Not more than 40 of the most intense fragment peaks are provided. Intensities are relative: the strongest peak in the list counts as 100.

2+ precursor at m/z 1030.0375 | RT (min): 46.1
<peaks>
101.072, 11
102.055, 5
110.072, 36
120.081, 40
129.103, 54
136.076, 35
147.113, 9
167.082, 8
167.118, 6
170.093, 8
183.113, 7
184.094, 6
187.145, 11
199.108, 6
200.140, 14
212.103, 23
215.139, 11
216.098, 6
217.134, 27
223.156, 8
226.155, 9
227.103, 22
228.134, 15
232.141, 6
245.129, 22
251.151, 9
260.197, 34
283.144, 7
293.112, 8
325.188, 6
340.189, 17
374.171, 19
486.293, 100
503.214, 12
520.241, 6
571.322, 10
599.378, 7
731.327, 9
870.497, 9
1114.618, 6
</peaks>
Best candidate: ITPFEEK[+100.0160]MIAEAIPELK
How sure: high, 90%
Lower-ranked matches: nothing close
Modified residues: succinylation on K7
Calculated mass: 2058.0595 Da
Matched intensity: 52%
Cleavages seen: 7 of 16
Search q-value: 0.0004
Organism: Mus musculus
Observed mass: 2058.060 Da
Order not fixed by the main ion series: I1-T2, P3-K7, M8-I9, A10-A12, P14-E15
Matched peaks:
| m/z | ion |
|---|---|
| 147.113 | y1 |
| 260.197 | y2 |
| 486.293 | y4 |
| 599.378 | y5 |
| 870.497 | y8 |
| 1114.618 | y10 |
| 215.139 | b2 |
| 129.103 | y1-18 |
| 187.145 | a2 |
| 340.189 | internal-IPE |
| 374.171 | internal-PFE |
| 503.214 | internal-PFEE |
| 731.327 | internal-PFEEK[+100.0160] |
| 102.055 | imm(E) |
| 120.081 | imm(F) |

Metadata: Sample from Mus musculus. For digestion, trypsin was used. Run on Q Exactive HF, fragmented with HCD.